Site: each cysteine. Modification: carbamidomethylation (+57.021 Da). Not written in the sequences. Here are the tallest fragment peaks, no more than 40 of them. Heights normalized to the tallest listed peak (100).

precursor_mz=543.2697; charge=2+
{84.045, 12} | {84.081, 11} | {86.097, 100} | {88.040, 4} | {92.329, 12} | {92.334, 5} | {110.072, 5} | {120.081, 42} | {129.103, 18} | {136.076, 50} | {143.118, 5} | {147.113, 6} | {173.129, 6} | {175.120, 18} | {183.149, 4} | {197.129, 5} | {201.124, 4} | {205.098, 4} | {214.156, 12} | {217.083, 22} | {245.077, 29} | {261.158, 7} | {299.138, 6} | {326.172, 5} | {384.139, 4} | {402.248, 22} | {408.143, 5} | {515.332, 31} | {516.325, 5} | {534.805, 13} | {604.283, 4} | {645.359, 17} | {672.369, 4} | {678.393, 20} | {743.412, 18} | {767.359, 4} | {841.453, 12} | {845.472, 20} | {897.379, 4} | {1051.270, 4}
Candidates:
- DEYYLGGLR - 99%
Mods: none; Formula: C49H72N12O16; Calculated monoisotopic mass: 1084.5189 Da; Precursor mass error: +5.5 ppm; Matched intensity: 56%; Cleavages seen: 5 of 8; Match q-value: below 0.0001; Source protein: Peroxisome biogenesis factor 10 (Pex10, B1AUE5)
Interpreted peaks:
84.05 Imm-E-H2O
86.10 Imm-L/I
88.04 a1
136.08 Imm-Y
175.12 y1
217.08 a2
245.08 b2
402.25 y4
408.14 b3
515.33 y5
678.39 y6
841.45 y7

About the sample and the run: The sample originates from Mus musculus. Sample details: strain: RENCA; tumor type: renal cancer; extract: membrane-enriched fraction. The digesting enzyme was trypsin. Note that the data were acquired on Q Exactive with HCD fragmentation.